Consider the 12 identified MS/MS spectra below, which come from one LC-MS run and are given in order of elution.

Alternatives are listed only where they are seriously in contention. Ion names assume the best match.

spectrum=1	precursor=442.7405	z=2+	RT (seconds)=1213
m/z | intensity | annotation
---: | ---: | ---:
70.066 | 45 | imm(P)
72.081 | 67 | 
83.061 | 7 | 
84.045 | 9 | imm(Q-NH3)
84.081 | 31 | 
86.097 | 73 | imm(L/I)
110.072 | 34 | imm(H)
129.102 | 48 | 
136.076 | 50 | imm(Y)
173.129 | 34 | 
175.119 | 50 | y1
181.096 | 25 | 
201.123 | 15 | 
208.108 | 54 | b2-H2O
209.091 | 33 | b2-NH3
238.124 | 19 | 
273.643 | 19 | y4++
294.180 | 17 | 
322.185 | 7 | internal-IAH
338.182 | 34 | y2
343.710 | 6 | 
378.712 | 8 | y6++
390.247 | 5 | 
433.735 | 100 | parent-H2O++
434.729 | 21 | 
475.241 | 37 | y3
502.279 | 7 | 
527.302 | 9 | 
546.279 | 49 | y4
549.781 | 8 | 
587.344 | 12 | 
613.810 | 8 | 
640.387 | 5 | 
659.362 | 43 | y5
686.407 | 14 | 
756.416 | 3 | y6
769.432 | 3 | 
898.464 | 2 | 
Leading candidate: QPIAHYR (prob. 99%)
Bond coverage: 6 of 6; Order not fixed by the main ion series: none

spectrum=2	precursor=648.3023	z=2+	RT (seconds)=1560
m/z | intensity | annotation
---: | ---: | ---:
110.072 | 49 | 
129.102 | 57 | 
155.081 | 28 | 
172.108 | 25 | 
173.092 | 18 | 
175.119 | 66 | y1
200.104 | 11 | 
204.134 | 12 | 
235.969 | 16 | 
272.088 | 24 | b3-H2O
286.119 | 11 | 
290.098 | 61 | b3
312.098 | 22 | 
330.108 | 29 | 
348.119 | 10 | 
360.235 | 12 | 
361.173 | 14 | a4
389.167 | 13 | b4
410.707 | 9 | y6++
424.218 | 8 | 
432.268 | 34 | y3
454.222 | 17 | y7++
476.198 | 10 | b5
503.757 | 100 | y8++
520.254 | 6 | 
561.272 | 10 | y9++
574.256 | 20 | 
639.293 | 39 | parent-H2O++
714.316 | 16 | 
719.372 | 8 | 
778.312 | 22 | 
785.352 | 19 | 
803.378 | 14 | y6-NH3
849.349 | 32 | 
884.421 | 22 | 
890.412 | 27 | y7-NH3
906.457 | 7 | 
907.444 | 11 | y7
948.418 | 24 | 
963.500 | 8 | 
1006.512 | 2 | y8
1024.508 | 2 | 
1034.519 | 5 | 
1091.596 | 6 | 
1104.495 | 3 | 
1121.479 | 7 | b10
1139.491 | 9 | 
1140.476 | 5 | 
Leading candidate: SSDVSWSDTRR (prob. 99%)
Bond coverage: 6 of 10; Order not fixed by the main ion series: W6-D8, T9-R10

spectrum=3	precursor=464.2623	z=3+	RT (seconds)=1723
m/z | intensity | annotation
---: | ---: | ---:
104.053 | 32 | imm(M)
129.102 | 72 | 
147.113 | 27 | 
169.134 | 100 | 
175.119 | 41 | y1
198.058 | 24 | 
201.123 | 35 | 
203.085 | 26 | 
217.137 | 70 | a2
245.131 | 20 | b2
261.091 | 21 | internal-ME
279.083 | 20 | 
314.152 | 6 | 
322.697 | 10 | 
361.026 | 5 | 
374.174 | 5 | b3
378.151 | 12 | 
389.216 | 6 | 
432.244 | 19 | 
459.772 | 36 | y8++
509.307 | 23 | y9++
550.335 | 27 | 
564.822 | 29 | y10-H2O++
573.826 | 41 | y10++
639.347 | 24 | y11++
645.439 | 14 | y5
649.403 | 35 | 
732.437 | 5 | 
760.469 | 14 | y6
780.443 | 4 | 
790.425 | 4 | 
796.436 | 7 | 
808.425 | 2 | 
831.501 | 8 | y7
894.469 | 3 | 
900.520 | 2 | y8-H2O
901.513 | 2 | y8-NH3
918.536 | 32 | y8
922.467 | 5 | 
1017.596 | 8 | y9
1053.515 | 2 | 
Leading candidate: LMEVSADKTKIR (prob. 99%)
Bond coverage: 8 of 11; Order not fixed by the main ion series: K8-I11

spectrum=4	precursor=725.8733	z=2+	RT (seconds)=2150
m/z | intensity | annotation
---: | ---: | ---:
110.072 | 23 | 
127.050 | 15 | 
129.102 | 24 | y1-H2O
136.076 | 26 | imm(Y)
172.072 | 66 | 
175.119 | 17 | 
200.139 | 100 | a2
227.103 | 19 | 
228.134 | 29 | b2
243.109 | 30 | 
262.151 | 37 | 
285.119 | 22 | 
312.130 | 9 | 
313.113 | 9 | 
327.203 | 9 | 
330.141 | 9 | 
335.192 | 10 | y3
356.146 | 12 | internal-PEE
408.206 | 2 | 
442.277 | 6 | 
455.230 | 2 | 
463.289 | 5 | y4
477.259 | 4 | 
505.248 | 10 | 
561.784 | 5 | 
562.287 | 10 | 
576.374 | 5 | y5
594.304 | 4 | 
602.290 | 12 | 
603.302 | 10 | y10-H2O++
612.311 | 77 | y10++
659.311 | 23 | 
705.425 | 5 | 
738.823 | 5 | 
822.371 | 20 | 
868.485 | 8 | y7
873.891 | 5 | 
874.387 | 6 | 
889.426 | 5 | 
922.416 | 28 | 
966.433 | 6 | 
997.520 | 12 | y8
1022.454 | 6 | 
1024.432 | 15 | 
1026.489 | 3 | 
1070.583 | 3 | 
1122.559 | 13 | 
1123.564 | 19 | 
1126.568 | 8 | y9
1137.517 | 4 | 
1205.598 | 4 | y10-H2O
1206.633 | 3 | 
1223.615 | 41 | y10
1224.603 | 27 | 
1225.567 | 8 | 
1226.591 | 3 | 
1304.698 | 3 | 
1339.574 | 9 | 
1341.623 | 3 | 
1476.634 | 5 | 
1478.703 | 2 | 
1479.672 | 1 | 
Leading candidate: NLPEEYELKSTK (prob. 99%)
Bond coverage: 7 of 11; Order not fixed by the main ion series: N1-L2, Y6-E7, S10-K12

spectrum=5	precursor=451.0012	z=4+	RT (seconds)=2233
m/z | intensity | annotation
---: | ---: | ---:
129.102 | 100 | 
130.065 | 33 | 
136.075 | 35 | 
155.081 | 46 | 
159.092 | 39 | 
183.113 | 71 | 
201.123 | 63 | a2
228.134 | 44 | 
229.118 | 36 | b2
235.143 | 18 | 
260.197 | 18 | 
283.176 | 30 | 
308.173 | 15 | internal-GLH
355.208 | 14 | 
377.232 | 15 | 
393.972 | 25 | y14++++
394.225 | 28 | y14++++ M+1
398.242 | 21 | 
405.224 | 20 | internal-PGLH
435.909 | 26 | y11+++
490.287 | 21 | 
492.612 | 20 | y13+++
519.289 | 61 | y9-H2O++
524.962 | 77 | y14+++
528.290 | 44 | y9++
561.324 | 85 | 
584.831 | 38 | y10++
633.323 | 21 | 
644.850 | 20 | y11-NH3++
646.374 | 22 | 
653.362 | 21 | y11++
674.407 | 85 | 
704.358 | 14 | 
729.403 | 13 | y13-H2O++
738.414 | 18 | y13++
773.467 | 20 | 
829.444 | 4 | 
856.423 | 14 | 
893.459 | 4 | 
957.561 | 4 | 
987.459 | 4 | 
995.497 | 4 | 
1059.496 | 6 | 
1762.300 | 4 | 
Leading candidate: LDPGLHLGPGERDRLR (prob. 90%)
Bond coverage: 5 of 15; Order not fixed by the main ion series: L1-D2, G4-L5, G8-R16

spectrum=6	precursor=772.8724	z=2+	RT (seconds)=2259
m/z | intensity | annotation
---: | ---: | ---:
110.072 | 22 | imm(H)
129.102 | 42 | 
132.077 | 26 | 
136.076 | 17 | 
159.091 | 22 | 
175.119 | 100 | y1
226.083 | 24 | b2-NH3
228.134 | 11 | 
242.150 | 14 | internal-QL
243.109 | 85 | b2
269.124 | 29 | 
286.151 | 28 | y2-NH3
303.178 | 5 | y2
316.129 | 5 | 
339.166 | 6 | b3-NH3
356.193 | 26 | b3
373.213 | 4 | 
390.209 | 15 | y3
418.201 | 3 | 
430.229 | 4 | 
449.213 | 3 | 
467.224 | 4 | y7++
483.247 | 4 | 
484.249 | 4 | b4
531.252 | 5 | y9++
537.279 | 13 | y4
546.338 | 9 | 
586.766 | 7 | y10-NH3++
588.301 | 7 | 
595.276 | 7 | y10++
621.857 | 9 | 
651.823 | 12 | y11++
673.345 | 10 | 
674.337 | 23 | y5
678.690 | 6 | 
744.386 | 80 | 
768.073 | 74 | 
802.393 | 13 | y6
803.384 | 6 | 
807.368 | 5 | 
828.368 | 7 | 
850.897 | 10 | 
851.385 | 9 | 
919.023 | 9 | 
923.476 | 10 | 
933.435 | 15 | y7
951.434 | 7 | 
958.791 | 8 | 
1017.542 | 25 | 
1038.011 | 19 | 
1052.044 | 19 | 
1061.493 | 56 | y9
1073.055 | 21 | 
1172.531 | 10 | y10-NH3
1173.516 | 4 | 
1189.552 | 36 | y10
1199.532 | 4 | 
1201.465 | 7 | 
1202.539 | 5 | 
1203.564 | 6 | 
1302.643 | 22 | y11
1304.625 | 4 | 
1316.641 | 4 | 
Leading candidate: NQLQGAMQHFSQR (prob. 99%)
Bond coverage: 10 of 12; Order not fixed by the main ion series: N1-Q2, G5-A6

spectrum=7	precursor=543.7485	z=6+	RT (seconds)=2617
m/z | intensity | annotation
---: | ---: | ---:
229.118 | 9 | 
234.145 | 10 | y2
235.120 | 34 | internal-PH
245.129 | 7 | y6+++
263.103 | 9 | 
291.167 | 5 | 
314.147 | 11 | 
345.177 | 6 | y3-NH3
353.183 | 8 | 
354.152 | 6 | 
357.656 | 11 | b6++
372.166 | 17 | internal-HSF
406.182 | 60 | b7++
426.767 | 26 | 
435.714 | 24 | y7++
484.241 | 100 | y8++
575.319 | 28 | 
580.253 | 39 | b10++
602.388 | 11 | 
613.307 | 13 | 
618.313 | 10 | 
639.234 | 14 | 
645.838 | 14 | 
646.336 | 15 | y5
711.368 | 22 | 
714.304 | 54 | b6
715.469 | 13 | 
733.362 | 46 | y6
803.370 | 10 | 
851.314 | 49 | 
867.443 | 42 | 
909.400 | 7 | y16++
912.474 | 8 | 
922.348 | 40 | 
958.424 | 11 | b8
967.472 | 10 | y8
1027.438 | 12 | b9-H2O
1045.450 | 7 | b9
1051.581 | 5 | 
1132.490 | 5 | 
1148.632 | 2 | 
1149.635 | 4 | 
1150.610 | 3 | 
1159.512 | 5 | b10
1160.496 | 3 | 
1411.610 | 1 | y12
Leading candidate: PERDSEPFSNPLAPDGHDVDDPHSFHQSK (prob. 90%)
Bond coverage: 12 of 28; Order not fixed by the main ion series: P1-E6, P11-A13, P14-H17, D18-D21, F25-Q27, S28-K29

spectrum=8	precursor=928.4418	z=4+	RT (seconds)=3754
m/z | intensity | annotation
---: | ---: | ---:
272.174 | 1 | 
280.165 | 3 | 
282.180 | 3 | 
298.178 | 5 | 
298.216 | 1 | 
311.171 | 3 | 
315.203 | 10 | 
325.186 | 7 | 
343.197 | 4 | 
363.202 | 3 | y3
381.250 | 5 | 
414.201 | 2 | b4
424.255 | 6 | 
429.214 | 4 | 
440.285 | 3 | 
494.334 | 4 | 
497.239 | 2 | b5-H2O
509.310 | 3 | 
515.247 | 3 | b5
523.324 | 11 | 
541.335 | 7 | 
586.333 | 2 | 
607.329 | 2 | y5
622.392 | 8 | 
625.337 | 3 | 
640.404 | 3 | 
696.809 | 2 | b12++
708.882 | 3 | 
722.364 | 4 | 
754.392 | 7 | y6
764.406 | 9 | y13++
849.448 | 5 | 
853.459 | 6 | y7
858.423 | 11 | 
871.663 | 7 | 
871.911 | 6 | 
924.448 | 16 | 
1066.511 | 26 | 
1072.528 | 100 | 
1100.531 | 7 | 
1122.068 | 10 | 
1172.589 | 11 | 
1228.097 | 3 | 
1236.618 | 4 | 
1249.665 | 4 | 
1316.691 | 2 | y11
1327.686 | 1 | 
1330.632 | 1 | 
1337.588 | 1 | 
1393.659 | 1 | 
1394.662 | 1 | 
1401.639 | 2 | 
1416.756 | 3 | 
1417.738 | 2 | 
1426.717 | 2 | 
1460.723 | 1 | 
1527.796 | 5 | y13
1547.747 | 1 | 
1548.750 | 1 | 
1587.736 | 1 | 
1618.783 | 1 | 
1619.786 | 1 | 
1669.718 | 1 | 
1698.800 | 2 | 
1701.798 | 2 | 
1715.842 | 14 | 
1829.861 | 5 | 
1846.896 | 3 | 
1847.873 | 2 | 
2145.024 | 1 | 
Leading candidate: LDGQTPHDERQDSINAYNEPNSTKFVFMLSTR (prob. 90%)
Bond coverage: 9 of 31; Order not fixed by the main ion series: L1-Q4, P6-D12, S13-E19, P20-N21, S22-F25, M28-L29, S30-R32

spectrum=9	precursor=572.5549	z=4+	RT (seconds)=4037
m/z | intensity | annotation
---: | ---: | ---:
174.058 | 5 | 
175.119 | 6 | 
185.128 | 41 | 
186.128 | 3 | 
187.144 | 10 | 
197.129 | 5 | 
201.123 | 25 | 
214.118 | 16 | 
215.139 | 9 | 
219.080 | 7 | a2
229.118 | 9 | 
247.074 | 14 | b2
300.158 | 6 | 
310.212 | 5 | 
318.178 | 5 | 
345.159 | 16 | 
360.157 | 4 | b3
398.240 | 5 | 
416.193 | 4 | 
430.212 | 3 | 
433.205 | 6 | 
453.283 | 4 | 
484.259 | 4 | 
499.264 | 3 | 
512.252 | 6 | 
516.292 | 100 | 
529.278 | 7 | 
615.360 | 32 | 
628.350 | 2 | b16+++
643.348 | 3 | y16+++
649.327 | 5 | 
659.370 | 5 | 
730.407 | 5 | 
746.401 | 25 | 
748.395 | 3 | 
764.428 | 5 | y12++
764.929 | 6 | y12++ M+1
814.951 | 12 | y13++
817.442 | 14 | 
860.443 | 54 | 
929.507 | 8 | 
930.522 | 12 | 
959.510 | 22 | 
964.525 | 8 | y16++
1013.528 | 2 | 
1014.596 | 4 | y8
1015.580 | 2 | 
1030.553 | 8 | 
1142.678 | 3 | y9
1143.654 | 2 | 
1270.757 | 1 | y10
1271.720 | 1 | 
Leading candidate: MDLADLTEQQKIVQRLEEK (prob. 90%)
Bond coverage: 8 of 18; Order not fixed by the main ion series: M1-D2, A4-L6, E8-Q9, I12-L16, E17-K19

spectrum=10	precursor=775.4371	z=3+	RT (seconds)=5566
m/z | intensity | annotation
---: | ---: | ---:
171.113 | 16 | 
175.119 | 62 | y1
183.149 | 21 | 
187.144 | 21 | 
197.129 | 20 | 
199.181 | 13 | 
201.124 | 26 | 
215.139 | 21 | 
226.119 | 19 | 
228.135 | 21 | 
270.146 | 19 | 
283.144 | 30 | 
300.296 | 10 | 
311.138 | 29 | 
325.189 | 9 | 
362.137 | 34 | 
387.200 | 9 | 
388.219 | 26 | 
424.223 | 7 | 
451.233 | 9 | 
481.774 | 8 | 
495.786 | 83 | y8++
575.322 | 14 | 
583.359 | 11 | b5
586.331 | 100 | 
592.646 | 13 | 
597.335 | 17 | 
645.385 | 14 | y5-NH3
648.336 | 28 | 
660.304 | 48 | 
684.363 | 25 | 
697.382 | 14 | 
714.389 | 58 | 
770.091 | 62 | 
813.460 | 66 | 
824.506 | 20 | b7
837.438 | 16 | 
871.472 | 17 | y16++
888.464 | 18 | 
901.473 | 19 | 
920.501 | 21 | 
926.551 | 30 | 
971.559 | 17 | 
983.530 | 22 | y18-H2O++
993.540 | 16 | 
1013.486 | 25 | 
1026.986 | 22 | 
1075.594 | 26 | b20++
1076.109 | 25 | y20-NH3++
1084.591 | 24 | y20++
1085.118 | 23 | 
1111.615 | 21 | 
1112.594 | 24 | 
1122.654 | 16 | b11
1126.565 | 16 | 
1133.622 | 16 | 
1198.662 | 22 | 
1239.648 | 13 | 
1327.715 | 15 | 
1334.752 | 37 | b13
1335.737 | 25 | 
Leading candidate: RLALEQLLAGGPDAWAAFLRR (prob. 90%)
Bond coverage: 6 of 20; Order not fixed by the main ion series: L2-E5, Q6-L7, L8-G11, P12-D13, A14-R20

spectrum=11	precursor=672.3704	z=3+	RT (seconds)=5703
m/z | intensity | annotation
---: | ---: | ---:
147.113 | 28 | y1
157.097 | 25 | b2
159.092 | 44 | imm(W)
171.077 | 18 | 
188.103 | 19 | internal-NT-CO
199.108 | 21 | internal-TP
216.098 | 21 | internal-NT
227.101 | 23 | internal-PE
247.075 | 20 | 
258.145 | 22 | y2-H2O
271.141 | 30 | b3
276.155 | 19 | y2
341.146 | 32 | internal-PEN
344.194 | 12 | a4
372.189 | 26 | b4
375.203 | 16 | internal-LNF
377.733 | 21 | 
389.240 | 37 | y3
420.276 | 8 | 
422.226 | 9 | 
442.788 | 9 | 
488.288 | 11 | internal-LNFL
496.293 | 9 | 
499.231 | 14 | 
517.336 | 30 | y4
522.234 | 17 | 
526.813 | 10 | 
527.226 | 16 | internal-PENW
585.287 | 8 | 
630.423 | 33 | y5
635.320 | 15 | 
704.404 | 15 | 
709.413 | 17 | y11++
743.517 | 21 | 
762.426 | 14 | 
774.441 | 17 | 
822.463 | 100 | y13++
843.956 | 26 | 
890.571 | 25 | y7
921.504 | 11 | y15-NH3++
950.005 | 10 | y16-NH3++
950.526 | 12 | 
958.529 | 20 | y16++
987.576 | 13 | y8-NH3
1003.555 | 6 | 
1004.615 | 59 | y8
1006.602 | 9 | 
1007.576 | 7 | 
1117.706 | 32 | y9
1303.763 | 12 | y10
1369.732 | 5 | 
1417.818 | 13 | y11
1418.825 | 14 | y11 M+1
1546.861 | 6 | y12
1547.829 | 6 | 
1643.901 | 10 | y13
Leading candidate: VGNTPENWLNFLLKLEK (prob. 99%)
Bond coverage: 15 of 16; Order not fixed by the main ion series: F11-L12

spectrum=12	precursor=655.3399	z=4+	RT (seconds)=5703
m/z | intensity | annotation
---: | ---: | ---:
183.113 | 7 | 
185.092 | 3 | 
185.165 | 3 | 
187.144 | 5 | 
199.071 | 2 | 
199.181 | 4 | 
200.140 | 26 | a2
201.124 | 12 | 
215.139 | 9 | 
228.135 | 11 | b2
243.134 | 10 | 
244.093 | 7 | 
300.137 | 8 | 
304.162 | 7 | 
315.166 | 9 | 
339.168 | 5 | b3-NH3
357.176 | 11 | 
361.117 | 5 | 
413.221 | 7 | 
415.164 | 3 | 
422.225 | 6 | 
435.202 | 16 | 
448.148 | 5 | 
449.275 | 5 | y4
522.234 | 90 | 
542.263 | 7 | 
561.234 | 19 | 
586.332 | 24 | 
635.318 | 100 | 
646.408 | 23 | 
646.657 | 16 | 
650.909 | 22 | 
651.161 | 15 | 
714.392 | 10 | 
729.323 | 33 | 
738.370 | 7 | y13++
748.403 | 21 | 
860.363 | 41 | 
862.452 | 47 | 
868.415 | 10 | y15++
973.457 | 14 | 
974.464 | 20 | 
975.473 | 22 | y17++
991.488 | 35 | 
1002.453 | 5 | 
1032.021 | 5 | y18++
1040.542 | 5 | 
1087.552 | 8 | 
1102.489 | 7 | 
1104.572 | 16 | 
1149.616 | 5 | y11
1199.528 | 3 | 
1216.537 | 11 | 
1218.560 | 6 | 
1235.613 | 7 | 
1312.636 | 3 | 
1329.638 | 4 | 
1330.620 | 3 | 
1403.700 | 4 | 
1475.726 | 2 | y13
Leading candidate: NLQSLITLMEYYSKEALGDSKSK (prob. 90%)
Bond coverage: 7 of 22; Order not fixed by the main ion series: N1-L2, Q3-L5, T7-L8, M9-E10, S13-D19, S20-K23
Probably mixed in: LSNMDPAMLENLLSMER/3 at m/z 655.31, with b2 201.124, y2 304.162, b3 315.166, y3 435.202, y4 522.234, b5 561.234, y5 635.318, b7 729.323, y6 748.403, b8 860.363, y8 991.488, b10 1102.489, y9 1104.572, b11 1216.537, y10 1235.613, y12 1403.700

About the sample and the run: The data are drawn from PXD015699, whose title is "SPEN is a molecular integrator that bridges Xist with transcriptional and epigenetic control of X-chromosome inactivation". Material from Mus musculus was analysed. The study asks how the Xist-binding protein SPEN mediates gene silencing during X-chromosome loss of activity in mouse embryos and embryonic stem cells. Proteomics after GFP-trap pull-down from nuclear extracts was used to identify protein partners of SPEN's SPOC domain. Sample conditions: material: nuclear extract; extract: GFP-trap immunoprecipitate. For digestion, trypsin was used. Run on Q Exactive HF-X, fragmented with HCD.